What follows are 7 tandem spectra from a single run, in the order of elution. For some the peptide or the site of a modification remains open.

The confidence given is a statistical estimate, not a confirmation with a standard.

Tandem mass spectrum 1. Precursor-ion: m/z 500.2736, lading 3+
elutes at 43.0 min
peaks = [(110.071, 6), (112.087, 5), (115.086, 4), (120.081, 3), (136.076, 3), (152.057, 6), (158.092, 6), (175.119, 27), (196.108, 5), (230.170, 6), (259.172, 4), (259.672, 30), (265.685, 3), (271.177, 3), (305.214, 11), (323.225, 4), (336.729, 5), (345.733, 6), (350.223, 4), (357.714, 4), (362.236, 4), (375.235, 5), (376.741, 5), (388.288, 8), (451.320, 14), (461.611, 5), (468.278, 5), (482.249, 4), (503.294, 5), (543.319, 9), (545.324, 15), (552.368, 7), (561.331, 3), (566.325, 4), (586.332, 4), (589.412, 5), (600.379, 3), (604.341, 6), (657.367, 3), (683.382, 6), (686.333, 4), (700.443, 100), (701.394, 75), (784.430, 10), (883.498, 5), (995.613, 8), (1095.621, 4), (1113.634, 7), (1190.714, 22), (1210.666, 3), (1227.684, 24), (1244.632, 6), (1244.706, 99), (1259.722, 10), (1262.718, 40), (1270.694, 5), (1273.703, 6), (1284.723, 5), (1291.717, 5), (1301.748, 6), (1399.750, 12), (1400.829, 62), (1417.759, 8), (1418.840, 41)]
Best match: (+304.21)-GRVT(+79.97)PTQSLR
ID confidence: 99%
Peak identities:
112.09	immonium R-NH3
158.09	y1-NH3
175.12	y1
259.67	b2++
271.18	y2-NH3
305.21	intact tag
362.24	b1
375.24	y3
503.29	y4
586.33	y5-H2O
589.41	a3
600.38	b3-NH3
604.34	y5
683.38	y6-H2O
700.44	b4-H3PO4
701.39	y6
784.43	y7-H3PO4
883.50	y8-H3PO4
1113.63	b8-H3PO4

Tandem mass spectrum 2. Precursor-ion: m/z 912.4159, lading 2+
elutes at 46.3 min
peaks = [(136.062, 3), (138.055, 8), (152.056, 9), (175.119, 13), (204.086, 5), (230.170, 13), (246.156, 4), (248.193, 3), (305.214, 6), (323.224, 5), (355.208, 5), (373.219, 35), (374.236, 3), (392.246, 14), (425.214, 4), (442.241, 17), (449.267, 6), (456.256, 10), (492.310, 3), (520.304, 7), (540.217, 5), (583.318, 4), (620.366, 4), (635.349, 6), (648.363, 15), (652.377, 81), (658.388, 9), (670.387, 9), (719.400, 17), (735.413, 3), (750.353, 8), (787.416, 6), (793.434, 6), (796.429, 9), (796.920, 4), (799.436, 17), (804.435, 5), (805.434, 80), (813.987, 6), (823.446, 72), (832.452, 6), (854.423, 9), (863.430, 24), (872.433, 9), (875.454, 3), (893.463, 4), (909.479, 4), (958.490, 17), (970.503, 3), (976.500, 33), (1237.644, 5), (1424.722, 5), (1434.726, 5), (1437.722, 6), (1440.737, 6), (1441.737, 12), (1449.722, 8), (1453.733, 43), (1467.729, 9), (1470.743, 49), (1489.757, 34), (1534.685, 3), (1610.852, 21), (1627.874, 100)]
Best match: (+304.21)-SGAQASST(+79.97)PLS(+79.97)PTR
ID confidence: 90%
Could also be: (+304.21)-SGAQAS(+79.97)STPLS(+79.97)PTR (prob. 5%)
The site of the modification is ambiguous.
Peak identities (top candidate):
175.12	y1
305.21	intact tag
355.21	y3-H2O
373.22	y3
392.25	b1
442.24	y4-H3PO4
449.27	b2
492.31	a3
520.30	b3
540.22	y4
620.37	a4
648.36	b4
652.38	y6-H3PO4
719.40	b5
750.35	y6
863.43	prec-H3PO4++
875.45	b7-H2O
893.46	b7
976.50	b8-H3PO4

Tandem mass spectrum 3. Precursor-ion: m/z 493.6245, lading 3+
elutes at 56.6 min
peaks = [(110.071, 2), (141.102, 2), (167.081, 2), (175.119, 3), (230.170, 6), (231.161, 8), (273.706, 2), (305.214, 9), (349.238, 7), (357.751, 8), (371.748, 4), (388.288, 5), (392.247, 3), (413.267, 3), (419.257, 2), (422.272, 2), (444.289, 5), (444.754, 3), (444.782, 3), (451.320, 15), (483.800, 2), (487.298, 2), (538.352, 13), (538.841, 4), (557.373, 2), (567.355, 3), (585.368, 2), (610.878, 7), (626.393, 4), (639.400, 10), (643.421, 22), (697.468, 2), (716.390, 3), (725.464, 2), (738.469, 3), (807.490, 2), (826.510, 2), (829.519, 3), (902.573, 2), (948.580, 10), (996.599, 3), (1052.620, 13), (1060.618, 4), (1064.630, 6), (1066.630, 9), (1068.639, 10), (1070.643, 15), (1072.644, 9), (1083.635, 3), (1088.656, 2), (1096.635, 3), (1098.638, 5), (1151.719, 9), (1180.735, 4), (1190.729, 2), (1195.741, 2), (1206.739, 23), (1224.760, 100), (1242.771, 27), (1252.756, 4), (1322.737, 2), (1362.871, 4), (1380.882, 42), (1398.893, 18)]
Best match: (+304.21)-RIS(+79.97)VTSK(+304.21)
ID confidence: 85%
Could also be: (+304.21)-RLS(+79.97)VTSK(+304.21) (prob. 15%)
These differ only by I and L, which have the same mass.
Peak identities (top candidate):
231.16	b1++
305.21	intact tag
371.75	b4-H3PO4++
422.27	b5-H3PO4++
451.32	y1
538.35	y2
557.37	b2-NH3
639.40	y3
643.42	b3-H3PO4
738.47	y4
807.49	y5-H3PO4

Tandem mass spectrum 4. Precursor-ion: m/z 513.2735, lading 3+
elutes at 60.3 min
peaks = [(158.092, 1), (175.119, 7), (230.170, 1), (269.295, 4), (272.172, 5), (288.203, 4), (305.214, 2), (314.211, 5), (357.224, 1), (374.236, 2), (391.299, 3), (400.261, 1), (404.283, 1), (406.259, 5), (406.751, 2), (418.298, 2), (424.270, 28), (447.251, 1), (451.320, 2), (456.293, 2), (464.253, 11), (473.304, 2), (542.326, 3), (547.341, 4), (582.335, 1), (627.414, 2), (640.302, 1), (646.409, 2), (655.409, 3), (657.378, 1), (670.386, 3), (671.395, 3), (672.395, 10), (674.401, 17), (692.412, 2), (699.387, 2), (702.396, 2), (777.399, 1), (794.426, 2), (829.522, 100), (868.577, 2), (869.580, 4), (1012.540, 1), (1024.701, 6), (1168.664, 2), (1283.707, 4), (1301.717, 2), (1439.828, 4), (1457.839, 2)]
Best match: (+304.21)-LEVPAERS(+79.97)PR
ID confidence: 90%
Peak identities:
158.09	y1-NH3
175.12	y1
272.17	y2
305.21	intact tag
418.30	b1
447.25	y8-H3PO4++
547.34	b2
646.41	b3
794.43	y7-H3PO4
1168.66	b8-H3PO4

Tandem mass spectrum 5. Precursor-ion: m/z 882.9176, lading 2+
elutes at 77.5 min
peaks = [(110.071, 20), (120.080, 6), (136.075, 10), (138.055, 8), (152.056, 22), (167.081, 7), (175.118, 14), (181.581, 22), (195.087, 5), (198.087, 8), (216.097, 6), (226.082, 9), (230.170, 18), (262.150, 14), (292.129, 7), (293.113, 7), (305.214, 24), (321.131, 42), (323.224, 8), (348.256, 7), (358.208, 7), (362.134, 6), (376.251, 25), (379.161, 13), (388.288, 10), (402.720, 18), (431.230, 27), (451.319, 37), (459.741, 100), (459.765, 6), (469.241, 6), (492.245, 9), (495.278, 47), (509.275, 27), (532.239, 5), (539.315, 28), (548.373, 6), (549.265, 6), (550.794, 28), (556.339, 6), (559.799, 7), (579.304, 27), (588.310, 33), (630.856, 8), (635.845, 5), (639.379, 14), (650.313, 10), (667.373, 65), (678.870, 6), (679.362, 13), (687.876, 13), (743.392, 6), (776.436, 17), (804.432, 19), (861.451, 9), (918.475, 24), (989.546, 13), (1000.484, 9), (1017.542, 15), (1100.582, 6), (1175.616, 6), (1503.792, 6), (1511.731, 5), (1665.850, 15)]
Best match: (+304.21)-AYQHGGVTGLS(+79.97)QY
ID confidence: 99%
Peak identities:
110.07	immonium H
136.08	immonium Y
195.09	internal HG
292.13	y2-H2O
293.11	y2-NH3
305.21	intact tag
348.26	a1
376.25	b1
379.16	y3-H3PO4
459.74	b6++
492.25	y4-H3PO4
509.28	b7++
539.32	b2
549.27	y5-H3PO4
550.79	b8-H2O++
559.80	b8++
579.30	b9-H2O++
588.31	b9++
635.85	b10-H2O++
639.38	a3
650.31	y6-H3PO4
667.37	b3
679.36	b11-H3PO4++
743.39	b12-H3PO4++
776.44	a4
804.43	b4
861.45	b5
918.48	b6
989.55	a7
1000.48	y10-H3PO4
1017.54	b7
1100.58	b8-H2O
1175.62	b9

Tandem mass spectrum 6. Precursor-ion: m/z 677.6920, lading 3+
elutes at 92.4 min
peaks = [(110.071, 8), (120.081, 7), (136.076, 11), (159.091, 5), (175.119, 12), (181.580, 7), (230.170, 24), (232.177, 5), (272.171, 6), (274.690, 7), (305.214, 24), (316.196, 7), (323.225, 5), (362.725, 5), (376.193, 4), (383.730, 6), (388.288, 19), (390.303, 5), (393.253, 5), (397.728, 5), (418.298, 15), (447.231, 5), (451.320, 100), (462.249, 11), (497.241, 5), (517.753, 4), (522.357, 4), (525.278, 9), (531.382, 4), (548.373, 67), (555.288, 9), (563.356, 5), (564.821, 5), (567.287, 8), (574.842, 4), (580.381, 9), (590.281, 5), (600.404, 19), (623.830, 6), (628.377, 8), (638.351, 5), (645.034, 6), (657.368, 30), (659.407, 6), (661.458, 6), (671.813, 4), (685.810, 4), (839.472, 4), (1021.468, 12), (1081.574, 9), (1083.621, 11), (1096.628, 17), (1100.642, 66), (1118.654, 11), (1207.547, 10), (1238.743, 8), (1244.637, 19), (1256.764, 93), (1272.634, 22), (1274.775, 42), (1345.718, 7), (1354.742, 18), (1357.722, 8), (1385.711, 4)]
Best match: (+304.21)-RTS(+79.97)YEWYIPK(+304.21)
ID confidence: 75%
Could also be: (+304.21)-RT(+79.97)SYEWYIPK(+304.21) (prob. 25%)
The site of the modification is ambiguous.
Peak identities (top candidate):
136.08	immonium Y
159.09	immonium W
274.69	y2++
305.21	intact tag
316.20	b3-H3PO4++
397.73	b4-H3PO4++
451.32	y1
462.25	b5-H3PO4++
548.37	y2
555.29	b6-H3PO4++
645.03	prec-H3PO4+++
661.46	y3
685.81	b7++
1021.47	b5
1207.55	b6
1272.63	b7-H3PO4
1385.71	b8-H3PO4

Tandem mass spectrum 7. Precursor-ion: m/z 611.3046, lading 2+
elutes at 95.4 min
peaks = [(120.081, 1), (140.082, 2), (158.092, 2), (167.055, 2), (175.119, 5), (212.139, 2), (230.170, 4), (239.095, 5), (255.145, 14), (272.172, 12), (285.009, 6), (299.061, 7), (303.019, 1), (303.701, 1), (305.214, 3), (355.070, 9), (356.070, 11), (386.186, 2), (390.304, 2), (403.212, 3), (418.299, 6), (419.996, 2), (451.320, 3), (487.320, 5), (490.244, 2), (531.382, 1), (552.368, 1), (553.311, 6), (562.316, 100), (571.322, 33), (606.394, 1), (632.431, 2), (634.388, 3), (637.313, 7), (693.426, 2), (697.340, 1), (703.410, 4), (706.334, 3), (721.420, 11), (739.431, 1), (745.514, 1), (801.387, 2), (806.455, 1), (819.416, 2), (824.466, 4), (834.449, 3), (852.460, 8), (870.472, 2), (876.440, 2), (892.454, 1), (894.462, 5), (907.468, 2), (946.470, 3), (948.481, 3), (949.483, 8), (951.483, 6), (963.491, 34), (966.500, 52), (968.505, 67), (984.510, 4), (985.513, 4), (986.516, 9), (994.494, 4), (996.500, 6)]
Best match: (+304.21)-LS(+79.97)FSMPR
ID confidence: 99%
Peak identities:
120.08	immonium F
158.09	y1-NH3
175.12	y1
255.15	y2-NH3
272.17	y2
305.21	intact tag
386.19	y3-NH3
390.30	a1
403.21	y3
418.30	b1
487.32	b2-H3PO4
490.24	y4
562.32	prec-H3PO4++
634.39	b3-H3PO4
637.31	y5
706.33	y6-H3PO4
721.42	b4-H3PO4
801.39	b4-H2O
852.46	b5-H3PO4

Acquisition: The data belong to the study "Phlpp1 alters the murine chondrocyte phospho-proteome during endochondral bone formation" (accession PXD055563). Organism(s): Mus musculus. Experimental condition: material: chondrocytes; extract: phosphopeptide enriched (Fe-NTA); fraction: 05. Protease: trypsin. MS used: Orbitrap Fusion Lumos.